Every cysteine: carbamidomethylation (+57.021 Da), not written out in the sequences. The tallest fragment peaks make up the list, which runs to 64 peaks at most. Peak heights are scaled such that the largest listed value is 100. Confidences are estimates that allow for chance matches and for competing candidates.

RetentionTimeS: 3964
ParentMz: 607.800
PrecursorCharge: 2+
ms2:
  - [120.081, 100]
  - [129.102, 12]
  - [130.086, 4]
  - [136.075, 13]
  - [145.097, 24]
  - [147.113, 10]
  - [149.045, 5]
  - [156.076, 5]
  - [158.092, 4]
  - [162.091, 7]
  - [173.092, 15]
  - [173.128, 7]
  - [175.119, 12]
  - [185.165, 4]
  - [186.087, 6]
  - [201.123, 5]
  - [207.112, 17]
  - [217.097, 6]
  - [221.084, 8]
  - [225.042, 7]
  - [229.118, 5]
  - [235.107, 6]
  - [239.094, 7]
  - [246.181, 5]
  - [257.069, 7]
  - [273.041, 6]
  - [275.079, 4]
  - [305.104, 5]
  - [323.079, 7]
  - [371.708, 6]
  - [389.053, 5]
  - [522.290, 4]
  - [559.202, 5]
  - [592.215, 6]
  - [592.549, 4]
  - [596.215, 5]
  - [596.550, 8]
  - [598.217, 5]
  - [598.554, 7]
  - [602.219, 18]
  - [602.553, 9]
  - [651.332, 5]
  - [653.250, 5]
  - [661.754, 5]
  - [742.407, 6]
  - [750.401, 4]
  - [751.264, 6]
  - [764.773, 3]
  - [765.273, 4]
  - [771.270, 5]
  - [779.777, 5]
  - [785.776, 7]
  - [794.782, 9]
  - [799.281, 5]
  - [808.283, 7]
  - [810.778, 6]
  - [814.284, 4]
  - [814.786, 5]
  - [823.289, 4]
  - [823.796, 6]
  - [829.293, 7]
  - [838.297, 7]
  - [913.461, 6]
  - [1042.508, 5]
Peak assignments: [(120.081, "immonium F"), (145.097, "a2"), (173.092, "b2"), (136.075, "immonium Y"), (129.102, "y1-H2O"), (147.113, "y1"), (913.461, "y7"), (246.181, "y2"), (651.332, "y5"), (1042.508, "y8"), (750.401, "y6"), (130.086, "y1-NH3"), (522.290, "y4")]
Call: TAEYVEFEVK
Estimated confidence: high
Alternatives: nothing close
Mods: none
Formula: C56H83N11O19
Theoretical neutral mass: 1213.5867 Da
Bonds covered: 7 of 9
Precursor neutral mass: 1213.585 Da
Order not shown by the fragments: T1-A2, F7-E8

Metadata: Sample organism: Homo sapiens. Sample conditions: strain: hTERT ipn02.3 2lambda Schwann cell line; material: cultured Schwann cells; genotype: NF2 knockout; clone: NF2 knockout clone 3; medium: DMEM with 10% fetal bovine serum; extract: multiplexed kinase inhibitor bead (MIB) enrichment. The proteins were cleaved with trypsin. Instrument: Q Exactive HF; fragmentation: HCD.